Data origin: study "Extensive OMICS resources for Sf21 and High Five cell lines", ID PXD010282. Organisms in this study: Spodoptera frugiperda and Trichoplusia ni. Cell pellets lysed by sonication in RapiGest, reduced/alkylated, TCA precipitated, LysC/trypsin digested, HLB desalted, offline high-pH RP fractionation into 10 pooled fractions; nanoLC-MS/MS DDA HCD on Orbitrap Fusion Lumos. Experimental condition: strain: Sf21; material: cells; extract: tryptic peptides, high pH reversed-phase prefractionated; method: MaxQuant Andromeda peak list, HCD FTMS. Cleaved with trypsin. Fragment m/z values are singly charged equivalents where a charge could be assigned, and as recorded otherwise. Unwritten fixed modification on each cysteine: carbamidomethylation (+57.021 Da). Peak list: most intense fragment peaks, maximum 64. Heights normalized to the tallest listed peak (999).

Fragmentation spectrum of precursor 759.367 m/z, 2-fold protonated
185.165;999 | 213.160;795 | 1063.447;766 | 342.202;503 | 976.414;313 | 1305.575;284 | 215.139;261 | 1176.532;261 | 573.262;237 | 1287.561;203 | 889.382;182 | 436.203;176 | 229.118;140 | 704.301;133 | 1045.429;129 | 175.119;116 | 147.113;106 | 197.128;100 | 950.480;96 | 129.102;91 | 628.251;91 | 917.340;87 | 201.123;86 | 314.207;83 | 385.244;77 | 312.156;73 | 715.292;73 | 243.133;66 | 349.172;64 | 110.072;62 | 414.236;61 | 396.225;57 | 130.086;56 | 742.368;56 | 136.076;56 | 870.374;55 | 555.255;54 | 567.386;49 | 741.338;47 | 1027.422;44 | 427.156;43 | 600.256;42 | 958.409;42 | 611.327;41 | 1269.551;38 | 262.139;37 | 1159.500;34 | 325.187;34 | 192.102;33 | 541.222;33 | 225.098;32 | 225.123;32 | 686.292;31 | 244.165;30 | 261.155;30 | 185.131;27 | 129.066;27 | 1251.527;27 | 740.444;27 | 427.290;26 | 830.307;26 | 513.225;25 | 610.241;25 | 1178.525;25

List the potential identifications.
LVEISSGQMHSSDK - 99%

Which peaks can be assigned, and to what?
- y1, 147.113
- y2, 262.139
- y3, 349.172
- y4, 436.203
- y5, 573.262
- y6, 704.301
- y8, 889.382
- y9, 976.414
- y10, 1063.447
- y11, 1176.532
- y12, 1305.575
- b2, 213.160
- b3, 342.202
- y1-H2O, 129.102
- y1-NH3, 130.086
- y5-H2O, 555.255
- y6-H2O, 686.292
- y9-H2O, 958.409
- y10-H2O, 1045.429
- y11-NH3, 1159.500
- y12-H2O, 1287.561
- a2, 185.165
- a3, 314.207
- IS internal, 201.123
- EI-CO internal, 215.139
- HS internal, 225.098
- EI-H2O internal, 225.123
- VE internal, 229.118
- EI internal, 243.133
- HSSD internal, 427.156
- immonium H, 110.072